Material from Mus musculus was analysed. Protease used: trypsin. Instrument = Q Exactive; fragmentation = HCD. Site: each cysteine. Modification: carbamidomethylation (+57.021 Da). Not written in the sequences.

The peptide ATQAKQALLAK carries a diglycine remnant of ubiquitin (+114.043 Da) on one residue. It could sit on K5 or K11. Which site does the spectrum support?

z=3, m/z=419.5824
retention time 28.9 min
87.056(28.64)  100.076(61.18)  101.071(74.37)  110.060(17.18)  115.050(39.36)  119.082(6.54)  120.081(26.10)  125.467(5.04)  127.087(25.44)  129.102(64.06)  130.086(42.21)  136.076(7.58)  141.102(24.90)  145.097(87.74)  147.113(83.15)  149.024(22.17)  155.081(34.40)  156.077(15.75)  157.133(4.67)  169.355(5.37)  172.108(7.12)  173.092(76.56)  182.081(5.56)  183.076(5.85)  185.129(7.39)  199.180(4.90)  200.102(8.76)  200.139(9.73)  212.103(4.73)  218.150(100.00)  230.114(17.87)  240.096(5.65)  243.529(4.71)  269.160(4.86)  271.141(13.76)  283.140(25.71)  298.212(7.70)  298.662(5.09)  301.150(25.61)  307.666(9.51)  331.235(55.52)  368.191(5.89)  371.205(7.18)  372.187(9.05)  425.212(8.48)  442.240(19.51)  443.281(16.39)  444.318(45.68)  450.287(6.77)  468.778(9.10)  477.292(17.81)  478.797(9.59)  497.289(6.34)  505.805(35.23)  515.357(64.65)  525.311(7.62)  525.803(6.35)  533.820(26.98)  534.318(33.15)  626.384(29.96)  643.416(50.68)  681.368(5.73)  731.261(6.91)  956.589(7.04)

With the modification at K5, the peptide reads ATQAK(gg)QALLAK. K5 accounts for y1 at 147.113, y2 at 218.150 and y5 at 515.357, which K11 cannot do.

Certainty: 99%
What each peak is: y1 at 147.113; y2 at 218.150; y3 at 331.235; y4 at 444.318; y5 at 515.357; y6 at 643.416; y7(2+) at 443.281; y8 at 956.589; y8(2+) at 478.797; b2 at 173.092; b3 at 301.150; b4 at 372.187; b5(2+) at 307.666; y1-H2O at 129.102; y1-NH3 at 130.086; y2-H2O at 200.139; y6-NH3 at 626.384; y9-NH3(2+) at 534.318; b2-H2O at 155.081; b3-H2O at 283.140; b5-H2O(2+) at 298.662; a2 at 145.097; internal-AL-CO at 157.133; internal-QA-CO at 172.108; internal-AL at 185.129; internal-QA at 200.102; internal-TQ-H2O at 212.103; internal-TQ at 230.114; internal-ALL at 298.212; internal-K(gg)Q at 371.205; internal-QAK(gg) at 442.240; immonium Q at 101.071